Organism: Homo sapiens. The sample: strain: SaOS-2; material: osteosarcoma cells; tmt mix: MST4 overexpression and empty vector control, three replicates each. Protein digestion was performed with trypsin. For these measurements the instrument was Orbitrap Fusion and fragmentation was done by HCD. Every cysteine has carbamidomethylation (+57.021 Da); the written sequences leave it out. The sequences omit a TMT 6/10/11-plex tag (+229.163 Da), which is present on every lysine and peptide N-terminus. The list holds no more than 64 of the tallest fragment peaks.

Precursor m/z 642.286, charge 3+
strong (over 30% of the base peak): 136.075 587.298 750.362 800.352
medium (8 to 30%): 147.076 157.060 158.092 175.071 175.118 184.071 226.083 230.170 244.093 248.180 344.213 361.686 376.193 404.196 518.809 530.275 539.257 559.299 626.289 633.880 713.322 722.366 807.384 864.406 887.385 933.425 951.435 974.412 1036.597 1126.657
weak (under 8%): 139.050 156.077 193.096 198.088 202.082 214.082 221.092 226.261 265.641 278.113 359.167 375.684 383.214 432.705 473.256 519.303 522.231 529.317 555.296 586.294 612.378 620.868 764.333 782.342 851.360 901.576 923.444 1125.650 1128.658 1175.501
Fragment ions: y1 +R 175.12, y4 +GSG 376.19, y5 +Y 539.26, y6 +S 626.29, y7 +S 713.32, y8 +S 800.35, y9 +S 887.39, y10 +S 974.41, y13 +GGS 1175.50, b1 +N 344.21, b2 +Q(+0.98) 473.26, b3 +G 530.28, b4 +G 587.30, b5 +Y 750.36, b6 +G 807.38, b7 +G 864.41, b8 +S 951.44, y1-NH3 158.09, y4-NH3 359.17, y5-NH3 522.23, y8-H2O 782.34, b8-H2O 933.43, a5 722.37, a8 923.44, int(SS-CO) 147.08, int(SS-H2O) 157.06, int(SS) 175.07, int(GGS-H2O) 184.07, int(GY-CO) 193.10, int(GGS) 202.08, int(GY) 221.09, int(Q(+0.98)GG) 244.09, int(GGY) 278.11, imm. Y 136.08, cleaved tag 230.17
Interpretation: NQ(+0.98)GGYGGSSSSSSYGSGR [likely]; N(+0.98)QGGYGGSSSSSSYGSGR [unlikely]
The fragments leave the site open.
Measured neutral mass: 1923.836 Da